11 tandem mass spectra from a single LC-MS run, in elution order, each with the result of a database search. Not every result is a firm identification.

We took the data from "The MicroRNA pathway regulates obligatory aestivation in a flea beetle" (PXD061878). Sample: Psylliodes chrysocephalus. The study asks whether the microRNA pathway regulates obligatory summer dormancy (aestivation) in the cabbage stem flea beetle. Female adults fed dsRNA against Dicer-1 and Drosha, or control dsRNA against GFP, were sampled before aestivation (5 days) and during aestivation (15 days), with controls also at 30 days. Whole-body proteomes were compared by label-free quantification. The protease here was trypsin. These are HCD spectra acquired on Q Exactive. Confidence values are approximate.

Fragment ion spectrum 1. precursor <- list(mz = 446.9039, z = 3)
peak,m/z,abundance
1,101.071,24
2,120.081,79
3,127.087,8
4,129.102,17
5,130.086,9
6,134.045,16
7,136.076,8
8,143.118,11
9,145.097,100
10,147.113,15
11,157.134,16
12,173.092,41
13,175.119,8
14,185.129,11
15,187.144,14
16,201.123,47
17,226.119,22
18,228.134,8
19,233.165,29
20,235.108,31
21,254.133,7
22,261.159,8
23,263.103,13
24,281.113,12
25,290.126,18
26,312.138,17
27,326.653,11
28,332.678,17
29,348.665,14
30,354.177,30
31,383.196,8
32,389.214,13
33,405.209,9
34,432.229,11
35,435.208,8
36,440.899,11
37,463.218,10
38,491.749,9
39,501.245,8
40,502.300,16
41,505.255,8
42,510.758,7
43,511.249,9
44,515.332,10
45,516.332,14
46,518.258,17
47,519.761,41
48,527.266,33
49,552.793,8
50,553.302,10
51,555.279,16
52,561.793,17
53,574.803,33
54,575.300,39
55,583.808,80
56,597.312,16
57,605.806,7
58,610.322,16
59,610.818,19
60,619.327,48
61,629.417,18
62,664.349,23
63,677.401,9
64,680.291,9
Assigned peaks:
101.071	imm Q
129.102	y1-H2O
130.086	y1-NH3
145.097	a2
147.113	y1
173.092	b2
389.214	y3
435.208	y7²⁺
440.899	precursor-H2O³⁺
491.749	y8²⁺
502.300	y4
518.258	y9-H2O²⁺
527.266	y9²⁺
574.803	y10-H2O²⁺
575.300	y10-NH3²⁺
583.808	y10²⁺
610.322	y11-H2O²⁺
610.818	y11-NH3²⁺
619.327	y11²⁺
Peptide call: TALAIDTIINQK and a calcium ion in place of two protons (+37.947 Da), position not fixed by the fragments, 0.90

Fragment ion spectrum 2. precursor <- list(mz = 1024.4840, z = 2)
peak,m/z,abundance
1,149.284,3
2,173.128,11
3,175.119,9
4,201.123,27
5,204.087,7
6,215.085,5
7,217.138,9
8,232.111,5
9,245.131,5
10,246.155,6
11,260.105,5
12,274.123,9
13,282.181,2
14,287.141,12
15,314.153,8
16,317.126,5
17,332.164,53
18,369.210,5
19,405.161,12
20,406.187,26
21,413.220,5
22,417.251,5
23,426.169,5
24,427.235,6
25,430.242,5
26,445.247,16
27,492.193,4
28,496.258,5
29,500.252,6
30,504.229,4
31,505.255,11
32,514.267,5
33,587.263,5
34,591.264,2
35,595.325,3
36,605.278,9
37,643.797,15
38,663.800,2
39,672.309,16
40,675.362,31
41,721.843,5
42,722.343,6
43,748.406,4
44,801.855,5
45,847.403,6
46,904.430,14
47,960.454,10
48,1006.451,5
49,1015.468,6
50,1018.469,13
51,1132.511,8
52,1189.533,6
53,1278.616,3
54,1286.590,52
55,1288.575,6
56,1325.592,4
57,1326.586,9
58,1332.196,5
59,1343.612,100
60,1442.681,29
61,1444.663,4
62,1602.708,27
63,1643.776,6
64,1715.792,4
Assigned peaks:
173.128	a2
175.119	y1
201.123	b2
217.138	internal IM-CO
232.111	internal C[+57.0215]V-CO
245.131	internal IM
246.155	y2
260.105	internal C[+57.0215]V
274.123	internal IC[+57.0215]
314.153	b3-H2O
317.126	internal C[+57.0215]VG
332.164	b3
405.161	internal MIC[+57.0215]
406.187	y3
417.251	a4
427.235	b4-H2O
445.247	b4
504.229	internal MIC[+57.0215]V
505.255	y4
587.263	b5-H2O
605.278	b5
643.797	y13²⁺
663.800	y14-NH3²⁺
672.309	y14²⁺
675.362	y6
721.843	y15²⁺
722.343	y15²⁺ iso1
801.855	y16²⁺
847.403	y8
904.430	y9
1015.468	precursor-NH3²⁺
1018.469	y10
1132.511	y11
1189.533	y12
1286.590	y13
1325.592	y14-H2O
1326.586	y14-NH3
1343.612	y14
1442.681	y15
1602.708	y16
1715.792	y17
Peptide call: SIMIC[+57.0215]VGPGNNGGDGLVC[+57.0215]AR via the M+1 peak, 0.99
PTMs: carbamidomethylation on C5 and carbamidomethylation on C18 | Cleavages seen: 16 of 19

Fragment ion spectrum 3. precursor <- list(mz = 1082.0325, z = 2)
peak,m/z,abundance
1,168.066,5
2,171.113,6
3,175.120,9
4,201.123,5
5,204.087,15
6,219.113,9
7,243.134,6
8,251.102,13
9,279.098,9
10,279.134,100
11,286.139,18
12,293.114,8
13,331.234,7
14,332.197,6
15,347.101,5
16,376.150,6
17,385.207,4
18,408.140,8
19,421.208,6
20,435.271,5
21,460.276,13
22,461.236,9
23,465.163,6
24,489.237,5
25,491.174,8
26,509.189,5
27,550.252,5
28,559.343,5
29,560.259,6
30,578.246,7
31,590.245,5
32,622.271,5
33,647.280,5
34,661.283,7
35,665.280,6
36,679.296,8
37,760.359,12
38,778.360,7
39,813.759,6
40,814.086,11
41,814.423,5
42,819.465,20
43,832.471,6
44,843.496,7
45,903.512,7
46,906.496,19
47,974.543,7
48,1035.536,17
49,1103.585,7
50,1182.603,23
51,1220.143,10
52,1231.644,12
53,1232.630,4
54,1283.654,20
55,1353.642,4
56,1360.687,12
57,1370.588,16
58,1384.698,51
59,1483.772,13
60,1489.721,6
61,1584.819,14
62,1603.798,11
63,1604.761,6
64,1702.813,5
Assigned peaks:
171.113	b2
286.139	b3
331.234	y3
408.140	internal DYE
460.276	y4
489.237	internal PYVE
509.189	internal DYET
550.252	a5
559.343	y5
578.246	b5
661.283	b6-H2O
679.296	b6
760.359	b7-H2O
778.360	b7
819.465	y7
906.496	y8
1035.536	y9
1182.603	y10
1283.654	y11
1384.698	y12
1483.772	y13
1584.819	y14
Peptide call: GIDYETVTTFESPYVEAIK via the M+1 peak, 0.99
PTMs: none | Cleavages seen: 13 of 18

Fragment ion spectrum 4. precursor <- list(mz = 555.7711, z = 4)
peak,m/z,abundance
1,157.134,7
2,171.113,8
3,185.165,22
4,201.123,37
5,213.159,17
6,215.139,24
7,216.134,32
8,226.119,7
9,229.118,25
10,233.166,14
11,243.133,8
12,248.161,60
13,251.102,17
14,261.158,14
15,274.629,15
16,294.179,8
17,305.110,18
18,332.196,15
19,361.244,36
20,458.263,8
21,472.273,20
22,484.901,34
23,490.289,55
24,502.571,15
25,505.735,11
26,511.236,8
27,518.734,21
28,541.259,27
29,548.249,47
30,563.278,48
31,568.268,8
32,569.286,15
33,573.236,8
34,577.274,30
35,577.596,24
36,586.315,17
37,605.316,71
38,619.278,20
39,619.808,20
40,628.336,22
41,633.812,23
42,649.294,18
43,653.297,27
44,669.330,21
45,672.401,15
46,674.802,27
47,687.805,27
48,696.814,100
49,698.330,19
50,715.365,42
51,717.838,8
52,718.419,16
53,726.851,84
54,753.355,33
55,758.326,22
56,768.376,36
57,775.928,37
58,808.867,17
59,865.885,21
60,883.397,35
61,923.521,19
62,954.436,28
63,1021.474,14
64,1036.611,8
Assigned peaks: no ion series assigned
Peptide call: none found

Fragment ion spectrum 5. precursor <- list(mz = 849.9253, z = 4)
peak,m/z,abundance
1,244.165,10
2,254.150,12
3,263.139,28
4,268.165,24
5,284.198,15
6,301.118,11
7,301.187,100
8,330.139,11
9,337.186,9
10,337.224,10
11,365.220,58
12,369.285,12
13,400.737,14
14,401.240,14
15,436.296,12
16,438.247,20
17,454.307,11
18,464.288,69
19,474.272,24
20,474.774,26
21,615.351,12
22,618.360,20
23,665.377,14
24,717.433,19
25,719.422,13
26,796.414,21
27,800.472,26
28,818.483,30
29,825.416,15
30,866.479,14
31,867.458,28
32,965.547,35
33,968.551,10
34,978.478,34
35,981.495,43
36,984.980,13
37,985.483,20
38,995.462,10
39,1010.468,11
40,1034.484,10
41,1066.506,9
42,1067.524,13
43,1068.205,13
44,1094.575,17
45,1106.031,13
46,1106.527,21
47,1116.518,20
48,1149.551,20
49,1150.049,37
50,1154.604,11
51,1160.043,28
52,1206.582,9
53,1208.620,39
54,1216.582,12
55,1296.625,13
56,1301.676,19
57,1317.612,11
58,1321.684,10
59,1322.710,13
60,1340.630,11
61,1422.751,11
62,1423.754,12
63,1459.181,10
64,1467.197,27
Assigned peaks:
254.150	internal VPG
268.165	internal PAV
301.187	y3
330.139	internal SGGQ
337.224	a4
365.220	b4
436.296	a5
438.247	y4
464.288	b5
615.351	internal PGVTFL
618.360	b7
665.377	y6
717.433	b8
796.414	y7
800.472	b9-H2O
818.483	b9
867.458	y8
965.547	b10
978.478	y28³⁺
981.495	y9
995.462	y18²⁺
1067.524	y31³⁺
1094.575	y10
1116.518	y21²⁺
1160.043	y22²⁺
1208.620	y11
1216.582	y23²⁺
1321.684	y12
1340.630	y25²⁺
1422.751	y13
1423.754	y13 iso1
1467.197	y28²⁺
Peptide call: VPPAVPGVTFLSGGQSEEEATINLNAMNLHPGK with a sodium ion in place of a proton (+21.982 Da); the site is not settled, 0.90

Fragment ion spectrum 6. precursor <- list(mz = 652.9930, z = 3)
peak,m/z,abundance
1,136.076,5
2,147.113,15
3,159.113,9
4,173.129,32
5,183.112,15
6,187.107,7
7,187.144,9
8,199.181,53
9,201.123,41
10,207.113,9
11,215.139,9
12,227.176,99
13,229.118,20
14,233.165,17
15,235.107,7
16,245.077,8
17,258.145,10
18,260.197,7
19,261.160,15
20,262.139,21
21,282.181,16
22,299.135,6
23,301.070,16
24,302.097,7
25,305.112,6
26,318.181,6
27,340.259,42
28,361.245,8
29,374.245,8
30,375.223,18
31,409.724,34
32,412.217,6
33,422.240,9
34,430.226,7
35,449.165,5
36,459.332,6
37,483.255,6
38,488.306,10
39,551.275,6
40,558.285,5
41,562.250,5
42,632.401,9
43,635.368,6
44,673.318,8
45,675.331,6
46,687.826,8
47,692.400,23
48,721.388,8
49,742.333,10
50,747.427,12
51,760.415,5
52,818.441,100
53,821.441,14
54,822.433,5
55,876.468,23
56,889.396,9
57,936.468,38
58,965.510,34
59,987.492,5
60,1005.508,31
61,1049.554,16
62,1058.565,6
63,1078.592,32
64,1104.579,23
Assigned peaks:
147.113	y1
262.139	y2
299.135	b4-H2O
375.223	y3
412.217	b5-H2O
430.226	b5
488.306	y4
558.285	b6
635.368	y5
673.318	b7
692.400	y6
742.333	b8-H2O
821.441	y7
889.396	b9-H2O
936.468	y8
1049.554	y9
Peptide call: TGGTLQDSFLDEGFLLDK via the M+1 peak, 0.99
PTMs: none | Cleavages seen: 12 of 17

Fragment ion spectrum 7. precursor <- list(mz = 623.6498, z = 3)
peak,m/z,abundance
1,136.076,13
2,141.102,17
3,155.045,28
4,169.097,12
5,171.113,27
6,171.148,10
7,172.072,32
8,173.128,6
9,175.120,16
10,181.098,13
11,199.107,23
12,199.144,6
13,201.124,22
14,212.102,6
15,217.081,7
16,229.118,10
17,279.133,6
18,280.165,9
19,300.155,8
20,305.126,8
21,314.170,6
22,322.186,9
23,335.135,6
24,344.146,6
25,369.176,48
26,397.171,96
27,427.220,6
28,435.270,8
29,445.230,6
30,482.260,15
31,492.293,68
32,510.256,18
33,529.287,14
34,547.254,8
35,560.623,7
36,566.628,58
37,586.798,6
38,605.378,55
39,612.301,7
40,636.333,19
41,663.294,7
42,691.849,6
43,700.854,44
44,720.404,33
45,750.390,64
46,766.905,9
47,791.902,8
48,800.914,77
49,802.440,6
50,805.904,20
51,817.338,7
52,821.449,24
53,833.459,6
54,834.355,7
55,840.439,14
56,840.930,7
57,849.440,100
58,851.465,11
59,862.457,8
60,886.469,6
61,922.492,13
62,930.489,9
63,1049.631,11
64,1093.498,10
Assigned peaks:
155.045	b2-NH3
171.113	internal LG
172.072	b2
173.128	internal TV-CO
175.120	y1
181.098	internal PT-H2O
199.107	internal PT
201.124	internal TV
212.102	internal NP
217.081	internal TD
229.118	internal VE
322.186	y2
427.220	internal PTVE
435.270	y3
492.293	y4
566.628	y15³⁺
586.798	y10²⁺
605.378	y5
636.333	y11²⁺
663.294	internal PTVEVD[+21.9819]
691.849	y12-H2O²⁺
700.854	y12²⁺
720.404	y6
750.390	y13²⁺
791.902	y14-H2O²⁺
800.914	y14²⁺
817.338	b8-NH3
821.449	y7
834.355	b8
840.439	y15-H2O²⁺
840.930	y15-NH3²⁺
849.440	y15²⁺
922.492	y8
Peptide call: GNPTVEVDLTTDLGLFR and a sodium ion in place of a proton (+21.982 Da), position not fixed by the fragments, 0.90

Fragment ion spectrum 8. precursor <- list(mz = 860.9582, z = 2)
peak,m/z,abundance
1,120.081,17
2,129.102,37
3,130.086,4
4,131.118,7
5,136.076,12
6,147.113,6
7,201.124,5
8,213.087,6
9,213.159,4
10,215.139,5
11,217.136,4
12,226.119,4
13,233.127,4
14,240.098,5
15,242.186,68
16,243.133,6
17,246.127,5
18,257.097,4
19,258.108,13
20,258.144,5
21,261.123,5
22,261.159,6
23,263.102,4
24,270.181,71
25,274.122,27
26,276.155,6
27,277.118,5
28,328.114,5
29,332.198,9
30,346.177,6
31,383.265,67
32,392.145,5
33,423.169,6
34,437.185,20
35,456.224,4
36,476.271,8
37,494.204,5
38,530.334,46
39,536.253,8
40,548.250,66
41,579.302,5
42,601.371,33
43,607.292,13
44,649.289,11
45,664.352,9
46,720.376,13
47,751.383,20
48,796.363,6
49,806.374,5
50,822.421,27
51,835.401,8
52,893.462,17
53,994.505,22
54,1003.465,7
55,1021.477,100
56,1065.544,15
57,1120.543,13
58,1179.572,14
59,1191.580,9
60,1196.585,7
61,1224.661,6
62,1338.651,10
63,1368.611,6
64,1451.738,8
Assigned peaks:
120.081	imm F
129.102	a1
130.086	y1-NH3
147.113	y1
226.119	internal PGA
242.186	a2
261.159	internal LF
270.181	b2
332.198	internal LFA
346.177	internal FTP
383.265	b3
530.334	b4
548.250	y5
601.371	b5
796.363	y7
1003.465	y10-H2O
1021.477	y10
1120.543	y11
1191.580	y12
1338.651	y13
1451.738	y14
Peptide call: [+57.0215]-VILFAVPGAFTPGC[+57.0215]SK, 0.75

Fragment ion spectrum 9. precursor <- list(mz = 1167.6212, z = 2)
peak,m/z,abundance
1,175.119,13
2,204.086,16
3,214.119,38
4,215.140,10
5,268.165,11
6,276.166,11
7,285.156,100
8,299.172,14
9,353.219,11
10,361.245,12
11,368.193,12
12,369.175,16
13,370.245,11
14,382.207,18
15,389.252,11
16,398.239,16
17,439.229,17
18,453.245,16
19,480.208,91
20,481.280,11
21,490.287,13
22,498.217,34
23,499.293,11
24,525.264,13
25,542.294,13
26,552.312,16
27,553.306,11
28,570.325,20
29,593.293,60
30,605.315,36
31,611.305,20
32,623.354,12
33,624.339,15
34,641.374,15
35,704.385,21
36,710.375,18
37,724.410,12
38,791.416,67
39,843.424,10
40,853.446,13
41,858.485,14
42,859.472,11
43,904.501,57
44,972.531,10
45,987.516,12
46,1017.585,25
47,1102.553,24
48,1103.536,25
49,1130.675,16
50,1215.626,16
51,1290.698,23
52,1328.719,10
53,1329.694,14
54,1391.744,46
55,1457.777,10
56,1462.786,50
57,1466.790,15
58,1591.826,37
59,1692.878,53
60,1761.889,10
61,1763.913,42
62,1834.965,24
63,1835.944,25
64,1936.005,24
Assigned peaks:
214.119	b2
215.140	internal LT
285.156	b3
299.172	internal NAL
361.245	y3
370.245	a4
398.239	b4
481.280	b5-H2O
490.287	y4
499.293	b5
552.312	b6-H2O
570.325	b6
605.315	y5
623.354	b7-H2O
624.339	b7-NH3
704.385	y6
791.416	y7
853.446	b9-H2O
904.501	y8
1017.585	y9
1130.675	y10
1290.698	y11
1391.744	y12
1462.786	y13
1591.826	y14
1692.878	y15
1763.913	y16
1834.965	y17
1936.005	y18
Peptide call: VNALTAATEATC[+57.0215]LILSVDETIK via the M+1 peak, 0.99
PTMs: carbamidomethylation on C12 | Cleavages seen: 18 of 21

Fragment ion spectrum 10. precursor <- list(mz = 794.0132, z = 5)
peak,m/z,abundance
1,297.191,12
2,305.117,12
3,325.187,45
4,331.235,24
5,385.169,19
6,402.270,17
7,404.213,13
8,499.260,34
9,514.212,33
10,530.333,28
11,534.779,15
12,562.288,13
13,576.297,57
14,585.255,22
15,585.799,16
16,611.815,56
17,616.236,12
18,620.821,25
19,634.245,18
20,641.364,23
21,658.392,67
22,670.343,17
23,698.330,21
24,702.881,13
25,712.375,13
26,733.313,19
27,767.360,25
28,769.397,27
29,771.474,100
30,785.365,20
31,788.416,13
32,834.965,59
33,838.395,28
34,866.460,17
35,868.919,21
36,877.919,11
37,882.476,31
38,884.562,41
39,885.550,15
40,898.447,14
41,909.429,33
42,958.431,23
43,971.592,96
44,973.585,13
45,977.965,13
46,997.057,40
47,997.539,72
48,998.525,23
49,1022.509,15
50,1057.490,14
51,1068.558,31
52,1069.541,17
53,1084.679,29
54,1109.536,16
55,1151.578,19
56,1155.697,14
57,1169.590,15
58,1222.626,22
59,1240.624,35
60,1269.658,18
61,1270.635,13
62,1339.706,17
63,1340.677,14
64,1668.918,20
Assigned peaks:
325.187	internal PNI
331.235	y3
402.270	y4
499.260	b9²⁺
514.212	internal PSAEE
530.333	y5
534.779	b10²⁺
576.297	b11-H2O²⁺
585.255	internal PSAEEA
611.815	b12-H2O²⁺
620.821	b12²⁺
641.364	y6-NH3
658.392	y6
670.343	b13²⁺
712.375	b6
769.397	b7
771.474	y7
834.965	y16²⁺
868.919	b18-H2O²⁺
877.919	b18²⁺
882.476	b8
884.562	y8
971.592	y9
977.965	b20-H2O²⁺
997.057	y19²⁺
1068.558	b10
1084.679	y10
1151.578	b11-H2O
1155.697	y11
1169.590	b11
1222.626	b12-H2O
1240.624	b12
1339.706	b13
1668.918	y16
Peptide call: VIHTNFGLDATAVGDEGGFAPNIPSAEEALSLIQQAIAK via the M+1 peak, 0.98
PTMs: none | Cleavages seen: 20 of 38

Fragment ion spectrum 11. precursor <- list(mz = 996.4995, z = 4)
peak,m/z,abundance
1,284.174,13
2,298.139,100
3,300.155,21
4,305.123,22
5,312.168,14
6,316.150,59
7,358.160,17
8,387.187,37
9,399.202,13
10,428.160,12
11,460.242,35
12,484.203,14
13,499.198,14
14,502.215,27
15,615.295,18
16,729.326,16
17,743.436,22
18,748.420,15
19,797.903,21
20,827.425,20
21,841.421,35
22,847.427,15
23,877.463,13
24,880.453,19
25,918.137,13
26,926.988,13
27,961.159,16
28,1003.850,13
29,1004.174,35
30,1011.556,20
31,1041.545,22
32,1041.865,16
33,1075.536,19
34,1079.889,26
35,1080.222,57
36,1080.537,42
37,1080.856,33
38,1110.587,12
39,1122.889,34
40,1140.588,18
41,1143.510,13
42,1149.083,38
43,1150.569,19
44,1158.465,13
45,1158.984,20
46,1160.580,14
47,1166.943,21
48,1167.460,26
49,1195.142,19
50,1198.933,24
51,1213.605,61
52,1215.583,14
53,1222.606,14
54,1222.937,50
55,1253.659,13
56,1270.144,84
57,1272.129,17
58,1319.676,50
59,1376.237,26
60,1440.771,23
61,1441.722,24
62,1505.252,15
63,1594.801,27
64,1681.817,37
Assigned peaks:
298.139	b3-H2O
300.155	internal LAD
316.150	b3
358.160	internal DLE
387.187	b4
484.203	b5-H2O
502.215	b5
615.295	b6
748.420	y13²⁺
877.463	y15²⁺
926.988	y16²⁺
1003.850	y25³⁺
1041.545	y26³⁺
1075.536	y18²⁺
1079.889	y27³⁺
1080.222	y27³⁺ iso1
1122.889	b29³⁺
1140.588	y19-NH3²⁺
1149.083	y19²⁺
1160.580	y29³⁺
1198.933	y30³⁺
1213.605	y20²⁺
1222.606	y31³⁺
1222.937	y31³⁺ iso1
1270.144	y21²⁺
1319.676	y22²⁺
1376.237	y23²⁺
1505.252	y25²⁺
Peptide call: DSLADLEDLEELVIEFC[+57.0215]HVEEIRPEAISNVPMLR via the M+2 peak, 0.99
PTMs: carbamidomethylation on C17 | Cleavages seen: 17 of 33